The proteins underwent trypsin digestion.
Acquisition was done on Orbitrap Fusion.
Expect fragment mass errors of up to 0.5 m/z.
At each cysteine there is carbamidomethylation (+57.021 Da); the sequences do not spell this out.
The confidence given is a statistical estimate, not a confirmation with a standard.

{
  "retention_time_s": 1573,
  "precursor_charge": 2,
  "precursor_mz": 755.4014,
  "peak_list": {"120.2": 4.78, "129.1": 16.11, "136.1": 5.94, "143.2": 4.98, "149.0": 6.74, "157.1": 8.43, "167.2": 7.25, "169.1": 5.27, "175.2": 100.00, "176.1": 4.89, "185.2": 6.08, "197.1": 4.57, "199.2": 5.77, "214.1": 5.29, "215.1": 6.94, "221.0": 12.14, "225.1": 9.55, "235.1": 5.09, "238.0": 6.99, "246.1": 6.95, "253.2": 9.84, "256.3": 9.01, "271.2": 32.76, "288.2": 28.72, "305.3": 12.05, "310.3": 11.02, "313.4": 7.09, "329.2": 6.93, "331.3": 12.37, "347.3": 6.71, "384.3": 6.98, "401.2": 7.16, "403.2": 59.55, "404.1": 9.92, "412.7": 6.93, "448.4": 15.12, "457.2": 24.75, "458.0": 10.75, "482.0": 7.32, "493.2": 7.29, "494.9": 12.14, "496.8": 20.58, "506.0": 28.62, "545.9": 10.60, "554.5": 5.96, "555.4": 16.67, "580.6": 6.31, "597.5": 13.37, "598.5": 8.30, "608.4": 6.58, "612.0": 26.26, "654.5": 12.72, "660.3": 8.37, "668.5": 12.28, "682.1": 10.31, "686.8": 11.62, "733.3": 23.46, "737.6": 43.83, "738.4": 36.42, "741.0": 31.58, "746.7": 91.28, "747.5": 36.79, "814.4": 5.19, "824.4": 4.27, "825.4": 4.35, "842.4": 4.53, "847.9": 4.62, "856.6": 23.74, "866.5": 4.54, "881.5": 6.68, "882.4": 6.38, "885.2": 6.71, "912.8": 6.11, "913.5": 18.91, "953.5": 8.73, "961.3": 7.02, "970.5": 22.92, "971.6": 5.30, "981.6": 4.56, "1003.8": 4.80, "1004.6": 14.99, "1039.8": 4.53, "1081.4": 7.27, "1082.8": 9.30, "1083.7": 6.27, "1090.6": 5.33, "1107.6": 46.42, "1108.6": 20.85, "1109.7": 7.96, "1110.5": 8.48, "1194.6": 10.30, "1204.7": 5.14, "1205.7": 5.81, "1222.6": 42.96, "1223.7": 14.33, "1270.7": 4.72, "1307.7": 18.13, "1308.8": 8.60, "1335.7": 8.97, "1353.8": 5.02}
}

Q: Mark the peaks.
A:
175.2	y1
746.7	precursor-18^2
403.2	b3
1107.6	y10
1222.6	y11
271.2	b2-17 or y2-17
288.2	b2 or y2
612.0	y11^2 or b11^2
457.2	b8^2
856.6	y8
970.5	y9
1108.6	y10 iso1
913.5	b8
1307.7	a12
555.4	b10^2
1223.7	y11 iso1
597.5	y5
668.5	y6
1194.6	a11
404.1	b3 iso1
1335.7	b12
157.1	y1-18
401.2	y3
384.3	y3-17
554.5	y10^2
1090.6	y10-17
971.6	y9 iso1
814.4	a7
842.4	b7
825.4	b7-17
824.4	b7-18

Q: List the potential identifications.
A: MRDHNSTAPVLIR
Match confidence: almost certain, 99%
Alternative assignments: none close